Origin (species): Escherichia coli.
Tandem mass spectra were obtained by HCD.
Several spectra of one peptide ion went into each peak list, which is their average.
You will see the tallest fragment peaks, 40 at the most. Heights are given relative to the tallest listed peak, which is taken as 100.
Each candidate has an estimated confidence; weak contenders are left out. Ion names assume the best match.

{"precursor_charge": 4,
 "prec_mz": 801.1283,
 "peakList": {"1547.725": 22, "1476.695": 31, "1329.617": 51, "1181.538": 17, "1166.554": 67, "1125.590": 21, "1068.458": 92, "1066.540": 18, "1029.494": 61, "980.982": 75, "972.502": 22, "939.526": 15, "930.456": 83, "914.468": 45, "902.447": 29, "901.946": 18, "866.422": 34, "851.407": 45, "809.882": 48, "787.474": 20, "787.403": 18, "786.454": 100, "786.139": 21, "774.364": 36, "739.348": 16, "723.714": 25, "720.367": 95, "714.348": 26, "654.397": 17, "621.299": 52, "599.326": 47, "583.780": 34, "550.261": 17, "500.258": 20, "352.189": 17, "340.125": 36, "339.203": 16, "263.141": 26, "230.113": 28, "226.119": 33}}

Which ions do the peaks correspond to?
930.456 → y17^2
980.982 → y18^2
1166.554 → y10
1029.494 → y9
1329.617 → y11
809.882 → y14^2
599.326 → y5
914.468 → y8
774.364 → y13^2
340.125 → b3
583.780 → y10^2
866.422 → y15^2
1476.695 → y12
902.447 → y16^2+i
230.113 → internal TGA
714.348 → y6
1547.725 → y13
500.258 → y4
901.946 → y16^2

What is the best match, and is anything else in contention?
DSHPMA[Trimethyl]VMC[Carbamidomethyl]GITGALAAFYHDSLDVNNPR [0.99]

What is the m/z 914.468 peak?
That peak, m/z 914.468, is y8: the last 8 residues (SLDVNNPR), charge 1+.

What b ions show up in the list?
b3.